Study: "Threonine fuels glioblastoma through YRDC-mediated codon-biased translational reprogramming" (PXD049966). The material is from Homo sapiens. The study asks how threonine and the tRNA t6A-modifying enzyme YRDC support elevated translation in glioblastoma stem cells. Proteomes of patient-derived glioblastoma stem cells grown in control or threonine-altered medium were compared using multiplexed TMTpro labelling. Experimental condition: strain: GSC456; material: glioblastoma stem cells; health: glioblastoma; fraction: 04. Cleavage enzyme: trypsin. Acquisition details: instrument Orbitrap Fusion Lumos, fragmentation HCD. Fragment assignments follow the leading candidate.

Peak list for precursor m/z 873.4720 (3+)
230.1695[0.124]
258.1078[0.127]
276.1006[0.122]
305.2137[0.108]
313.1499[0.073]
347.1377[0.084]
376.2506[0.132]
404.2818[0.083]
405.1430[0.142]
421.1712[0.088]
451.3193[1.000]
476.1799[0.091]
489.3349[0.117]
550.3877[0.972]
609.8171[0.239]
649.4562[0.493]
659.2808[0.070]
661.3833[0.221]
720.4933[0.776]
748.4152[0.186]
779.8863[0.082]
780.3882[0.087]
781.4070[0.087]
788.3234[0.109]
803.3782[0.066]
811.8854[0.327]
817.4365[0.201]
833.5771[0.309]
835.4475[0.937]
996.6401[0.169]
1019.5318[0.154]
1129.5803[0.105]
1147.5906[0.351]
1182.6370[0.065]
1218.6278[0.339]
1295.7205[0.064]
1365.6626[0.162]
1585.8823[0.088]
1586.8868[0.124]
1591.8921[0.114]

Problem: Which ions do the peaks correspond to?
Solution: 451.3193 y1 | 550.3877 y2 | 649.4562 y3 | 720.4933 y4 | 833.5771 y5 | 996.6401 y6 | 376.2506 b1 | 489.3349 b2 | 661.3833 b4 | 748.4152 b5 | 835.4475 b6 | 1019.5318 b8 | 1147.5906 b9 | 1218.6278 b10 | 1365.6626 b11 | 817.4365 b6-18 | 1129.5803 b9-18 | 258.1078 int QE | 276.1006 int M[Oxidation]Q | 313.1499 int PSQ | 347.1377 int QAM[Oxidation] | 405.1430 int M[Oxidation]QE | 421.1712 int QEY | 476.1799 int AM[Oxidation]QE | 659.2808 int PSQAM[Oxidation]Q | 305.2137 whole tag

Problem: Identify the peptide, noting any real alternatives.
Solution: [TMTpro]-ALGDSSPSQAM[Oxidation]QEYIAVVK[TMTpro] (confidence 0.99)